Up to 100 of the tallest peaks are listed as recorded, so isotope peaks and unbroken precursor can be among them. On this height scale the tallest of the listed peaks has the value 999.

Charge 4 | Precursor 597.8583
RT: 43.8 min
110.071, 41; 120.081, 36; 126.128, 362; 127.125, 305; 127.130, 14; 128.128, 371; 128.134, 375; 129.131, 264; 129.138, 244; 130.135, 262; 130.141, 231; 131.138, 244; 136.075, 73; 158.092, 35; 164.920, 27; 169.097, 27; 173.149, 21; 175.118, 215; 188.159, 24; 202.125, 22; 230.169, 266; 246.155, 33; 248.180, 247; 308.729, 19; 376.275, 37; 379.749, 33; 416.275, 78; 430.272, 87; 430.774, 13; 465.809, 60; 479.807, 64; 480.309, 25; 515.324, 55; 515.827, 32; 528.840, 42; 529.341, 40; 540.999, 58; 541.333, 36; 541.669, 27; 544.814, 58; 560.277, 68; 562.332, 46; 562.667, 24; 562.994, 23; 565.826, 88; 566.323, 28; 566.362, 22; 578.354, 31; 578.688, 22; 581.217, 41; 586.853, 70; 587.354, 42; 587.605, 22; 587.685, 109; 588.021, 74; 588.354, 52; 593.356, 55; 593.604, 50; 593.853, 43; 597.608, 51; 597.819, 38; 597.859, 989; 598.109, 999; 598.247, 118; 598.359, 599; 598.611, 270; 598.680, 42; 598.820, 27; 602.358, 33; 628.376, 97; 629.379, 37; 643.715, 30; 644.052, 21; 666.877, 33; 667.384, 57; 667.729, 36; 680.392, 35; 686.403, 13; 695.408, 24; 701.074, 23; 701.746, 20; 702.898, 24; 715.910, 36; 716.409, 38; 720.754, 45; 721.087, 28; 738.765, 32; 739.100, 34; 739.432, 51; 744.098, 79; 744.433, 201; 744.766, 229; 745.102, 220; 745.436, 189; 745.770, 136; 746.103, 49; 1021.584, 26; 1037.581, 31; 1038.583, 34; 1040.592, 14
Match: [TMT6plex]-GK[TMT6plex]NTVASSEAK[TMT6plex]PAATIR
How sure: secure, 99%
Lower-ranked matches: none found
Calculated mass: 2387.4105 Da
Precursor error: -2.7 ppm
Backbone bonds with an ion: 10 of 16
Source protein: Nuclear factor related to kappa-B-binding protein (Nfrkb, Q6PIJ4)
Residues: 1070-1086
Measured neutral mass: 2387.404 Da
Residues whose order the peaks leave open: G1-N3, A10-K11, P12-A13, A14-T15
Fragment annotation:
- 598.109: p++++ isotope
- 597.859: p++++
- 598.359: p++++ 2nd isotope
- 128.134: reporter
- 128.128: reporter
- 126.128: reporter
- 127.125: reporter
- 598.611: p++++ 3rd isotope
- 230.169: tag ion
- 129.131: reporter
- 130.135: reporter
- 131.138: reporter
- 129.138: reporter
- 130.141: reporter
- 175.118: y1
- 587.685: b11+++
- 628.376: y6
- 430.272: b4++
- 588.021: b11+++ isotope
- 479.807: b5++
- 593.356: y9++
- 515.324: b6++
- 588.354: b11+++ 2nd isotope
- 739.432: b16+++ 2nd isotope
- 593.604: p-NH3++++
- 593.853: p-NH3++++ isotope
- 528.840: y8++
- 529.341: y8++ isotope
- 716.409: y12++ isotope
- 629.379: y6 isotope
- 715.910: y12++
- 158.092: y1-NH3
- 680.392: y11++
- 739.100: b16+++ isotope
- 666.877: b9++
- 602.358: b8++
- 379.749: b3++
- 515.827: b6++ isotope
- 738.765: b16+++
- 643.715: b13+++
- 480.309: b5++ isotope
- 701.074: b15+++
- 644.052: b13+++ isotope
- 127.130: reporter
- 430.774: b4++ isotope

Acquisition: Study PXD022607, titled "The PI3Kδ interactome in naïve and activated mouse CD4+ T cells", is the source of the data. Sample source (organism): Mus musculus. The sample: material: CD4+ T cell blasts; extract: streptavidin affinity purification; mixed: p110δ-AviTag vs control pull-down, unstimulated vs TCR-stimulated. Protein cleavage by trypsin. MS2 spectra: HCD, acquired on Q Exactive Plus.